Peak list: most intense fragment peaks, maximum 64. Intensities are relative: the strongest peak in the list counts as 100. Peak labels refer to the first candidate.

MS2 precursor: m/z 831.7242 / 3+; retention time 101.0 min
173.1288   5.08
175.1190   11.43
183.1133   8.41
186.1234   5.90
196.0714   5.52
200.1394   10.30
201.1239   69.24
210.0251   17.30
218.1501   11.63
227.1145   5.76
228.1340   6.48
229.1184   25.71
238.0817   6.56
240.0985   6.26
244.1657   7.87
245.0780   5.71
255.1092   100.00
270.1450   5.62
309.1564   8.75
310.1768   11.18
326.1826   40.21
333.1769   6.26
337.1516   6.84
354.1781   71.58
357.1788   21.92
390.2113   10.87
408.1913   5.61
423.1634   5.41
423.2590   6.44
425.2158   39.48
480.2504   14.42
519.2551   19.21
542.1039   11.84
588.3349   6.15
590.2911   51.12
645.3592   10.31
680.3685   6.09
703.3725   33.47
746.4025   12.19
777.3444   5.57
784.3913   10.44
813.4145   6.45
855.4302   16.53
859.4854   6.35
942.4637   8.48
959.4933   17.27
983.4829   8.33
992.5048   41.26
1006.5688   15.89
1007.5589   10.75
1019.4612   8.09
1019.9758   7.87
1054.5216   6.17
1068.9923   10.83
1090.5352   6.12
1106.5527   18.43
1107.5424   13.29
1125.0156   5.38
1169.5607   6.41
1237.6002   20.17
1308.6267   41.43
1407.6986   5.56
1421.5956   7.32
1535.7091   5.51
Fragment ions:
y2 +YK 310.1768
y3 +L 423.2590
y6 +TME 784.3913
y7 +A 855.4302
y8 +Q 983.4829
y9 +A 1054.5216
y10 +D 1169.5607
y19++ 1019.4612
y20++ +V 1068.9923
b2 +DI 229.1184
b3 +Q 357.1788
y9-NH3++ 519.2551
a2 201.1239
Top hit: DIQVGNTGHSSVEDAQATMELYK 90%
Modified residues: none
Chemical formula: C104H165N29O40S
Mass error: +0.7 ppm
Measured neutral mass: 2492.151 Da
Order taken from the database: D1-I2, G5-E13, T18-E20, Y22-K23

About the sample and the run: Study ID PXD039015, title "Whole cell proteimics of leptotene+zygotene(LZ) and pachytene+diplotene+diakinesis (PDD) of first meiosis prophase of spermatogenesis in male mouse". The specimen is from Mus musculus. Digestion enzyme: trypsin. Mass spectrometer: Q Exactive Plus. Fragmentation method: HCD.